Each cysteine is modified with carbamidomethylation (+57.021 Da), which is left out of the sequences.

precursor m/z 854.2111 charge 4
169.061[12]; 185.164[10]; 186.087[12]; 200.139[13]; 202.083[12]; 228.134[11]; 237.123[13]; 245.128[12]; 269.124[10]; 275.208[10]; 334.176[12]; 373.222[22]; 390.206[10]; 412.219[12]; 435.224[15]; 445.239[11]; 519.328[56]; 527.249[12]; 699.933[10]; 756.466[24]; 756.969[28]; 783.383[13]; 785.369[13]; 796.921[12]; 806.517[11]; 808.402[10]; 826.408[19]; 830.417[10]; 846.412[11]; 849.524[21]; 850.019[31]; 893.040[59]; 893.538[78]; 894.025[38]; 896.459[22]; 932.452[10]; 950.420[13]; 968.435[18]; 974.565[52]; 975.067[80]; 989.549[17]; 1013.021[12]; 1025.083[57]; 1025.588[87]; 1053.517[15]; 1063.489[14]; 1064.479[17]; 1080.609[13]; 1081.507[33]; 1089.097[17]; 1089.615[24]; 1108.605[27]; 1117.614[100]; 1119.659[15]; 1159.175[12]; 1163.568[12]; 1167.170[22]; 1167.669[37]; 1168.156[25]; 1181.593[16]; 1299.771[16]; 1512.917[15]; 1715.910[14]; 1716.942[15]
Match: GLYTCTASNLVGQTYSSVLVVVREPTVPFKK, probable, 90%
Bond coverage: 13 of 30; From protein: Obscurin (Obscn, A2AAJ9); Residues: 305-335; Species: Mus musculus
Peak annotations:
169.061[12] (n/a); 185.164[10] (n/a); 186.087[12] (n/a); 200.139[13] (n/a); 202.083[12] (n/a); 228.134[11] (n/a); 237.123[13] (n/a); 245.128[12] (n/a); 269.124[10] (n/a); 275.208[10] (y2); 334.176[12] (b3); 373.222[22] (int. PFK); 390.206[10] (n/a); 412.219[12] (n/a); 435.224[15] (b4); 445.239[11] (n/a); 519.328[56] (y4); 527.249[12] (n/a); 699.933[10] (y12^2); 756.466[24] (y13^2); 756.969[28] (y13^2+i); 783.383[13] (n/a); 785.369[13] (n/a); 796.921[12] (n/a); 806.517[11] (n/a); 808.402[10] (n/a); 826.408[19] (n/a); 830.417[10] (n/a); 846.412[11] (n/a); 849.524[21] (y15^2); 850.019[31] (y15^2+i); 893.040[59] (y16^2); 893.538[78] (y16^2+i); 894.025[38] (n/a); 896.459[22] (n/a); 932.452[10] (n/a); 950.420[13] (b9-18); 968.435[18] (n/a); 974.565[52] (y17^2); 975.067[80] (y17^2+i); 989.549[17] (n/a); 1013.021[12] (n/a); 1025.083[57] (y18^2); 1025.588[87] (y18^2+i); 1053.517[15] (n/a); 1063.489[14] (b10-18); 1064.479[17] (b10-17); 1080.609[13] (y19-17^2); 1081.507[33] (b10); 1089.097[17] (n/a); 1089.615[24] (n/a); 1108.605[27] (y20-18^2); 1117.614[100] (y20^2); 1119.659[15] (n/a); 1159.175[12] (n/a); 1163.568[12] (n/a); 1167.170[22] (y21^2); 1167.669[37] (y21^2+i); 1168.156[25] (n/a); 1181.593[16] (n/a); 1299.771[16] (y11); 1512.917[15] (n/a); 1715.910[14] (n/a); 1716.942[15] (n/a)

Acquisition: Organism: Mus musculus. Tibialis anterior muscles pooled per group (3-6 mice), proteins extracted and trypsin digested, diGly (K-ε-GG) peptides enriched with the PTMScan Ubiquitin Remnant Motif kit, LC-MS/MS on Orbitrap Fusion Lumos. Sample details: material: tibialis anterior muscle (pooled); extract: diGly (K-ε-GG) ubiquitin remnant peptide enrichment. Proteolysis: trypsin. Precursors were fragmented using HCD; instrument: Orbitrap Fusion Lumos.